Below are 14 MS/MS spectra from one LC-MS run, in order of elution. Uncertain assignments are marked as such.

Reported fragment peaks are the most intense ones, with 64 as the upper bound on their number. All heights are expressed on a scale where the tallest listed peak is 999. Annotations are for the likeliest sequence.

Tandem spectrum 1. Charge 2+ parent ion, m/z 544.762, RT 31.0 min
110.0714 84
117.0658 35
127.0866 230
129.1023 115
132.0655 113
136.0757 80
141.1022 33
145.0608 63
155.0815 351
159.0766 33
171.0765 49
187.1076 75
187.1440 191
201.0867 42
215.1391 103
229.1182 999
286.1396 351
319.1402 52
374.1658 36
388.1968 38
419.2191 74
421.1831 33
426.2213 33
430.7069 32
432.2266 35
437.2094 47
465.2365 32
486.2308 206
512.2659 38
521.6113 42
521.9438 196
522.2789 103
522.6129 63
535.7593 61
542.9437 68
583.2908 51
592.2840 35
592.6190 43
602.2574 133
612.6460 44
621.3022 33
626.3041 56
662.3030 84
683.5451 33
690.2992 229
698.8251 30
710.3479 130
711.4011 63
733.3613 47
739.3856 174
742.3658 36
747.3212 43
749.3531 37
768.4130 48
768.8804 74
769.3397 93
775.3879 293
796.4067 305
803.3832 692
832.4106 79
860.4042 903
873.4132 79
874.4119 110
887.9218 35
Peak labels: no assignments
Match: not identified

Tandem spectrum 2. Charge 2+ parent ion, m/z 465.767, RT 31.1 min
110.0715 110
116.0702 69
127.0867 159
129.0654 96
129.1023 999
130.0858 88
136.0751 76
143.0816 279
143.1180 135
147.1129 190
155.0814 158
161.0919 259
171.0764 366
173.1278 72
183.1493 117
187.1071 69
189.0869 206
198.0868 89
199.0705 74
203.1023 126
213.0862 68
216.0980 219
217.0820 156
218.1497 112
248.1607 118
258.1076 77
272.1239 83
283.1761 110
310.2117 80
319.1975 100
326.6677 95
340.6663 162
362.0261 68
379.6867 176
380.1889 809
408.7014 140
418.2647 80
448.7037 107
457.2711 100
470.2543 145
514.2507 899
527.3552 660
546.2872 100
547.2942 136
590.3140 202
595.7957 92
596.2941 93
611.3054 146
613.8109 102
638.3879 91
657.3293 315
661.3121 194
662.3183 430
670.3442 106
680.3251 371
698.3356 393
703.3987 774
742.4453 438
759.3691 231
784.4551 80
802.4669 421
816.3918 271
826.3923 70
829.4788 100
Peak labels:
147.1129 y1
218.1497 y2
527.3552 y5
742.4453 y7
829.4788 y8
189.0869 b2
129.1023 y1-H2O
130.0858 y1-NH3
638.3879 y6-NH3
171.0764 b2-H2O
258.1076 b3-H2O
161.0919 a2
Match: TSSQPVIAK
Probability: 0.95
PTMs: none | Backbone bonds with an ion: 5 of 8 | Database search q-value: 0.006

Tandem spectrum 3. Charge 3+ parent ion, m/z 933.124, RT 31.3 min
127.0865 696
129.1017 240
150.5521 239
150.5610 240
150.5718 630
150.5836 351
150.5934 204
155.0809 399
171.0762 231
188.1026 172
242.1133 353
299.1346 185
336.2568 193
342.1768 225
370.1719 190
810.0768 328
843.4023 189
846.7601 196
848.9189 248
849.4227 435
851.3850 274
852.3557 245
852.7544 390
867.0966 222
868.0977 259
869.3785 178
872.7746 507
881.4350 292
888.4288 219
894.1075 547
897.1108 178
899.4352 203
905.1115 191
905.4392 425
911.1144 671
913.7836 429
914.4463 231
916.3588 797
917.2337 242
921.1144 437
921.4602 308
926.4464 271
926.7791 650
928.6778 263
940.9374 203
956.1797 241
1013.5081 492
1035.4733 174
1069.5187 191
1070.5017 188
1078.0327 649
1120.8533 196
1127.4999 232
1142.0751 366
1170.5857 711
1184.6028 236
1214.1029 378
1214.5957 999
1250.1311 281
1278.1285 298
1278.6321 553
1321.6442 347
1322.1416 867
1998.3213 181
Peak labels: no assignments
Match: no reliable match

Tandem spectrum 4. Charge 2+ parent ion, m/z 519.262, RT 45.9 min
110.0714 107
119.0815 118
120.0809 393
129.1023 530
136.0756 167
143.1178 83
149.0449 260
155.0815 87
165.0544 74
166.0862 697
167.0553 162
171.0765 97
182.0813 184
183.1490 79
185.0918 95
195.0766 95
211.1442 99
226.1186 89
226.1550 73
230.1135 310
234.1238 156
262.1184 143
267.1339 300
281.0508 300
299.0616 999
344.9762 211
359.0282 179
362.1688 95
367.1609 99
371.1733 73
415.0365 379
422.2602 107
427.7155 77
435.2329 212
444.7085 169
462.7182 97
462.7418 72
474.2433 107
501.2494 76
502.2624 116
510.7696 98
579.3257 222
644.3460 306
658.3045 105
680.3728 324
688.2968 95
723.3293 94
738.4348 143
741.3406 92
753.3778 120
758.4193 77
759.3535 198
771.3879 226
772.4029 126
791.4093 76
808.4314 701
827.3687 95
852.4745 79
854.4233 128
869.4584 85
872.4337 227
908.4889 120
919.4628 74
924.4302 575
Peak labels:
166.0862 y1
267.1339 y2
924.4302 y8
462.7182 y8^2
211.1442 b2
771.3879 b7
872.4337 b8
753.3778 b7-H2O
854.4233 b8-H2O
427.7155 b8-H2O^2
183.1490 a2
658.3045 int PKEDST
120.0809 imm. F
Match: IPKEDSTTF
Probability: 0.80

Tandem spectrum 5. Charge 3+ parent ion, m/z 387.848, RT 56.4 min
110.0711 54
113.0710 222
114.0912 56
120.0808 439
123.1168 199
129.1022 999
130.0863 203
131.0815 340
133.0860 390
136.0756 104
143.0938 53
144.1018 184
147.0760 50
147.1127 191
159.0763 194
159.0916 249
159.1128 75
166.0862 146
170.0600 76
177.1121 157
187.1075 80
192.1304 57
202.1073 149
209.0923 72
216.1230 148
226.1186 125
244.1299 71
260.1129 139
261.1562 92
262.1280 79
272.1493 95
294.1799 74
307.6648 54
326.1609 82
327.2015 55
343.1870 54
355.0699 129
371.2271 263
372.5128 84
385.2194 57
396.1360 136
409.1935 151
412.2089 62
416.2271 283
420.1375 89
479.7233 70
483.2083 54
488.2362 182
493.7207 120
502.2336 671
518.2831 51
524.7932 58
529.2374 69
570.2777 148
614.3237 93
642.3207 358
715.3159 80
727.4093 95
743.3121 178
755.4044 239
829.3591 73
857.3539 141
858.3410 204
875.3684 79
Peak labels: no assignments
Match: unknown

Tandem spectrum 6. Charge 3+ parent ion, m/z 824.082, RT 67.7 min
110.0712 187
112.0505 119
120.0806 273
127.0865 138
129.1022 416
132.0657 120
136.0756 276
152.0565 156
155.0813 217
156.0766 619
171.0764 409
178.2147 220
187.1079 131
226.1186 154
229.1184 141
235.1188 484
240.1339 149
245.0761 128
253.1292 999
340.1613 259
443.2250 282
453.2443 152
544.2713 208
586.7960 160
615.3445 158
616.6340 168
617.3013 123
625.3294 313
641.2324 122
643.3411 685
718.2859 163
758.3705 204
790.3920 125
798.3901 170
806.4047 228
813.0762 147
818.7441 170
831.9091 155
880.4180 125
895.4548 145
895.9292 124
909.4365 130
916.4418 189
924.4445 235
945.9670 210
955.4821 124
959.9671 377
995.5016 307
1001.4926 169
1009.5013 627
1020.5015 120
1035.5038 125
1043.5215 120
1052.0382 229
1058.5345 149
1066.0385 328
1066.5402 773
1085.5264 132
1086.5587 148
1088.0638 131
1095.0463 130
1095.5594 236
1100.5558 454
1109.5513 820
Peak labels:
156.0766 y1
253.1292 y2
340.1613 y3
453.2443 y4
1085.5264 y21^2
586.7960 b11^2
758.3705 b15^2
831.9091 b16^2
895.9292 b17^2
924.4445 b18^2
959.9671 b19^2
1009.5013 b20^2
1066.0385 b21^2
1109.5513 b22^2
235.1188 y2-H2O
1095.5594 y11-H2O
1100.5558 b22-H2O^2
229.1184 int LD
110.0712 imm. H
120.0806 imm. F
1066.5402 b21^2 iso1
Match: RSGEGMGIRLDNASAFQGAVISPH
Probability: 0.90
PTMs: none | Backbone bonds with an ion: 11 of 23 | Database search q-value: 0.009

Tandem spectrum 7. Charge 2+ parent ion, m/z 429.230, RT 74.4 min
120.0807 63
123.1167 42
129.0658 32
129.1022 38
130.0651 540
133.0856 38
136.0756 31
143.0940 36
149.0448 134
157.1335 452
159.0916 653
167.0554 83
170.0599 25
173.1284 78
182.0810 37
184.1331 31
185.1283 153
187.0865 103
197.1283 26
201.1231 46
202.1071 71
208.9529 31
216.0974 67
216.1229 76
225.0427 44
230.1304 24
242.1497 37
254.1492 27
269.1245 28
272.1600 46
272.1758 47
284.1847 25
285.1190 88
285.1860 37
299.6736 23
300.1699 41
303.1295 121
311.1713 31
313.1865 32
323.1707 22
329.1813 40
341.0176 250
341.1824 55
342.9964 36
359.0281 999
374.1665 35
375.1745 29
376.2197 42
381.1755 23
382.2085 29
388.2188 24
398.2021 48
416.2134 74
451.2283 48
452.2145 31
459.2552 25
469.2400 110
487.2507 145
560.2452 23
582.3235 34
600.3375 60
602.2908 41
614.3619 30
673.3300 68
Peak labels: no assignments
Match: no peptide assigned

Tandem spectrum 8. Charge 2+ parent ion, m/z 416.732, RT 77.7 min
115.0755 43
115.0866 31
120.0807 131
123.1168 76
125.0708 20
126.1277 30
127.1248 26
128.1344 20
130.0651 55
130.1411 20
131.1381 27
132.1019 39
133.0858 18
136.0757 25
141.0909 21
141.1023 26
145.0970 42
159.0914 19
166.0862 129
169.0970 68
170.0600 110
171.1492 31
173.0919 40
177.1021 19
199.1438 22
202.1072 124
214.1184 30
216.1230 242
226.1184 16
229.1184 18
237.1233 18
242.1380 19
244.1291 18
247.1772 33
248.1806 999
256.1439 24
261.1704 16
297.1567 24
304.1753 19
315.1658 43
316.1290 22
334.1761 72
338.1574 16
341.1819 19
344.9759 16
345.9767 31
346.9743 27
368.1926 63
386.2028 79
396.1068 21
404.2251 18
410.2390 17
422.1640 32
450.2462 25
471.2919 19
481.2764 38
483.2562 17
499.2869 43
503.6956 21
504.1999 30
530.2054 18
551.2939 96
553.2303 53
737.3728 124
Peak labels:
166.0862 y1
237.1233 y2
334.1761 y3
173.0919 b2
244.1291 b3
315.1658 b4
386.2028 b5
499.2869 b6
226.1184 b3-H2O
297.1567 b4-H2O
368.1926 b5-H2O
481.2764 b6-H2O
145.0970 a2
471.2919 a6
214.1184 int AAA
120.0807 imm. F
Match: TAAAALPAF
Probability: 0.98
PTMs: none | Backbone bonds with an ion: 7 of 8 | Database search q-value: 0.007

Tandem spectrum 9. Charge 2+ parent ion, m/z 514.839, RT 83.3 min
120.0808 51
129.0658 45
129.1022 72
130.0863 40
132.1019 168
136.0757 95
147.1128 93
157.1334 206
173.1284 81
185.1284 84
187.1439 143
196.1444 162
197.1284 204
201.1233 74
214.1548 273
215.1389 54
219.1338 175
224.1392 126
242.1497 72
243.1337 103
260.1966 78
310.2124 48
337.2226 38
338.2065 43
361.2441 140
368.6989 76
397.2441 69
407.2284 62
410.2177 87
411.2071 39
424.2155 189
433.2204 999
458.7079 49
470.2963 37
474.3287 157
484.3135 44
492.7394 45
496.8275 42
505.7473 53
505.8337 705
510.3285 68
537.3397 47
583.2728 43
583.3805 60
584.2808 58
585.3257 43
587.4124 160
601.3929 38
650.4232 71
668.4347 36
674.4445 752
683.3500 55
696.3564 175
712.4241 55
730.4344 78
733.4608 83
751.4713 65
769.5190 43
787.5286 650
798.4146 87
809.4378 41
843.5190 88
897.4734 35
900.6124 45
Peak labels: no assignments
Match: no peptide assigned

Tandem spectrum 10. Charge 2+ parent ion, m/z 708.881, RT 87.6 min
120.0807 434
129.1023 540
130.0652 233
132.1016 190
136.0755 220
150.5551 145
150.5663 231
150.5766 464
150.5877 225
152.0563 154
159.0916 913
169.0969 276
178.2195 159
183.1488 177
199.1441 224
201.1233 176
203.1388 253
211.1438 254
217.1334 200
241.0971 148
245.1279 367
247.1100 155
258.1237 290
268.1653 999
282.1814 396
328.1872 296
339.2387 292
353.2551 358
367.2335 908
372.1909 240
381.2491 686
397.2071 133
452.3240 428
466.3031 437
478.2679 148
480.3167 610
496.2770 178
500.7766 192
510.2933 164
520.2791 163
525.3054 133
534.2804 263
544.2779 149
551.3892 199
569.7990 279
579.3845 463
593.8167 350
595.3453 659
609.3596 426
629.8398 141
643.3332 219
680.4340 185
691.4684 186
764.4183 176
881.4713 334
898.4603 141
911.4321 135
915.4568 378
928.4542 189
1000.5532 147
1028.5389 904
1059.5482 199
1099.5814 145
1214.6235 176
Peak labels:
132.1016 y1
203.1388 y2
1059.5482 y9
245.1279 b2
544.2779 b5
915.4568 b8
1028.5389 b9
1214.6235 b10
643.3332 b11^2
217.1334 a2
268.1653 int PIG
372.1909 int KQD
397.2071 int PIGE
525.3054 int PIGEK
120.0807 imm. F
159.0916 imm. W
Match: FPIGEKQDIWAL
Probability: 0.95
PTMs: none | Backbone bonds with an ion: 7 of 11 | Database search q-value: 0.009

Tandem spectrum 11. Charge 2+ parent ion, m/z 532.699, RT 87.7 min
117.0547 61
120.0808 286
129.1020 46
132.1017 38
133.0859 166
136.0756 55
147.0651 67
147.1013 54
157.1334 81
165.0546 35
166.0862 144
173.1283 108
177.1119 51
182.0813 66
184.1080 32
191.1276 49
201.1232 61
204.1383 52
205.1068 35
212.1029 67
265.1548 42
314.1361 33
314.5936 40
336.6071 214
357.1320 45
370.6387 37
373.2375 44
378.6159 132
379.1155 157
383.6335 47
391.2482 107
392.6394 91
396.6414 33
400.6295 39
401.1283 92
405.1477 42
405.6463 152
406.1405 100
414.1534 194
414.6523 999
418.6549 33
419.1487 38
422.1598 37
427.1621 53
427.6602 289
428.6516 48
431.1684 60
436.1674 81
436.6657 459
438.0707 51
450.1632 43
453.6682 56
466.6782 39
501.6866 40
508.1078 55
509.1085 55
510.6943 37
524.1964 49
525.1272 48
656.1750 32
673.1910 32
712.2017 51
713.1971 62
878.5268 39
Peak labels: no assignments
Match: unidentified

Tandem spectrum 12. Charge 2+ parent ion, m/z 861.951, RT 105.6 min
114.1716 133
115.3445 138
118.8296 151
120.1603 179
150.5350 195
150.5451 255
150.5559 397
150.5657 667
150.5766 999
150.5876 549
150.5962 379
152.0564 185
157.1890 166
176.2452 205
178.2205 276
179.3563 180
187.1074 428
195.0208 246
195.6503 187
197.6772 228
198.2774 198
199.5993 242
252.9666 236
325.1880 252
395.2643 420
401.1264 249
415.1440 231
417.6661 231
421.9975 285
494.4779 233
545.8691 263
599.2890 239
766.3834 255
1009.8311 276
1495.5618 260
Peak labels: no assignments
Match: unassigned

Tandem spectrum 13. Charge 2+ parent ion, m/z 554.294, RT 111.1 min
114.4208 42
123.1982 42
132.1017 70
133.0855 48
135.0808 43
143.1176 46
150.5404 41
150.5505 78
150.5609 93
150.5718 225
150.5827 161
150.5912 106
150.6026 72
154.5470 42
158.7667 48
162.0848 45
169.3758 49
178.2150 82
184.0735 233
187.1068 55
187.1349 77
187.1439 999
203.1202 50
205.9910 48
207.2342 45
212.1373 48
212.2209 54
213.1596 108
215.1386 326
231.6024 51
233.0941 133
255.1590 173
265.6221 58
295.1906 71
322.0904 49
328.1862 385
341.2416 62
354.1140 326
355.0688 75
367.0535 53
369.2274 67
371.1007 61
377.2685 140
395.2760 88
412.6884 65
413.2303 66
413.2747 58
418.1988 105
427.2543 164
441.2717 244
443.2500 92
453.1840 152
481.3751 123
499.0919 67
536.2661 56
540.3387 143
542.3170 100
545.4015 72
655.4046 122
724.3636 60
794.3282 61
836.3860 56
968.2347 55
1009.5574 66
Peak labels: no assignments
Match: no reliable match

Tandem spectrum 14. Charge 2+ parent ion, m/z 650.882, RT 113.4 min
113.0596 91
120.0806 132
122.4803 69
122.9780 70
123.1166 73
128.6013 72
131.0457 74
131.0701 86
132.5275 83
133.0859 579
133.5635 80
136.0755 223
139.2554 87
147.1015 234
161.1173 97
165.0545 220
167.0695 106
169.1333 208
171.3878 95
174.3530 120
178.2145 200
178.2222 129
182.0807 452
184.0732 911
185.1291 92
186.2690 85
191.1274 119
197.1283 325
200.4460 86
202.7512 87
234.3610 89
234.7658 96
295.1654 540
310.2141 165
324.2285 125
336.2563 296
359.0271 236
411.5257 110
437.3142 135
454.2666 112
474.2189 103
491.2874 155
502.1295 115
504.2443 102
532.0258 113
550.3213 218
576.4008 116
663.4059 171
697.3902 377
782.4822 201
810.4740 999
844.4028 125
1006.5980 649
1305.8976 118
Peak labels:
182.0807 y1
295.1654 y2
491.2874 y4
697.3902 b6
810.4740 b7
1006.5980 b9
782.4822 a7
310.2141 int IPV
324.2285 int PLI
437.3142 int PLII
550.3213 int PEPLI
663.4059 int PEPLII
120.0806 imm. F
136.0755 imm. Y
Match: FPEPLIIPVLY
Probability: 0.90
PTMs: none | Backbone bonds with an ion: 4 of 10 | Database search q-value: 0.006

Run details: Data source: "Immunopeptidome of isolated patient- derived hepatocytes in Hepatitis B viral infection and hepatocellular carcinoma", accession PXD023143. The material is from Homo sapiens. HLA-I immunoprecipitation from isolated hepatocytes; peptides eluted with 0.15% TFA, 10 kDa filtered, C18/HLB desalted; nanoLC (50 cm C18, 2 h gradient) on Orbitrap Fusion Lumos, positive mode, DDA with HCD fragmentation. Experimental condition: extract: HLA-I bound peptides (immunoprecipitation). The spectra come from peptides that were not subjected to protease digestion. Data were collected with HCD fragmentation on Orbitrap Fusion Lumos.